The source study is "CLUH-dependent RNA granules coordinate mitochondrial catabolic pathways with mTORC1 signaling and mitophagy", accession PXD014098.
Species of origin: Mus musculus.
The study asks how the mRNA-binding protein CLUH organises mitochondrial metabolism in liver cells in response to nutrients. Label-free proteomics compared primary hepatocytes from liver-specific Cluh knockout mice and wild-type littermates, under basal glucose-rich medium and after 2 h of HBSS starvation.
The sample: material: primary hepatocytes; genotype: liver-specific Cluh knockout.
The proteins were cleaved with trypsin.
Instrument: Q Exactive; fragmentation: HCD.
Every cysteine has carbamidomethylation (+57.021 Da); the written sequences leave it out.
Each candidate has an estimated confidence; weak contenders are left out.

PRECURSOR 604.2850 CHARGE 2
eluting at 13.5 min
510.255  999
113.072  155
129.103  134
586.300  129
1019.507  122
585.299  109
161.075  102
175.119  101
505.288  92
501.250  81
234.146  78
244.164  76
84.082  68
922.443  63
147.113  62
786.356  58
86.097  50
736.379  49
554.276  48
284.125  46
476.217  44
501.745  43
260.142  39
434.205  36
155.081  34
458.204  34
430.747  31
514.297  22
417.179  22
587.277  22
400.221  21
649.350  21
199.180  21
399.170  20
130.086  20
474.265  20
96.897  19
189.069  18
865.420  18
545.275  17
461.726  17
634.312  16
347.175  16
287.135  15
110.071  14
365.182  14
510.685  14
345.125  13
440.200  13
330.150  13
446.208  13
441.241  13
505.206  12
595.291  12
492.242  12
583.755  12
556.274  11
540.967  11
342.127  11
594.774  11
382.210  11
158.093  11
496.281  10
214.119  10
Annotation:
- y1, 147.113
- y2, 234.146
- y6, 649.350
- y7, 736.379
- y8, 865.420
- y9, 922.443
- y9++, 461.726
- y10, 1019.507
- y10++, 510.255
- b2, 189.069
- y1-H2O, 129.103
- y1-NH3, 130.086
- y10-H2O++, 501.250
- y10-NH3++, 501.745
- a2, 161.075
- p-H2O++, 595.291
- internal-PG, 155.081
- internal-PGE, 284.125
- internal-PGESGK, 556.274
- K-NH3 immonium, 84.082
Leading candidate: GMPGESGKTESK
Confidence: 99%
PTMs: none; Monoisotopic mass: 1206.5551 Da; Mass error: +0.3 ppm; Bonds covered: 7 of 11; Source protein: Supervillin (Svil, Q8K4L3); Location: 899-910; Taxon: Mus musculus; Measured neutral mass: 1206.555 Da; Residues the ladder does not order: G1-M2, G7-E10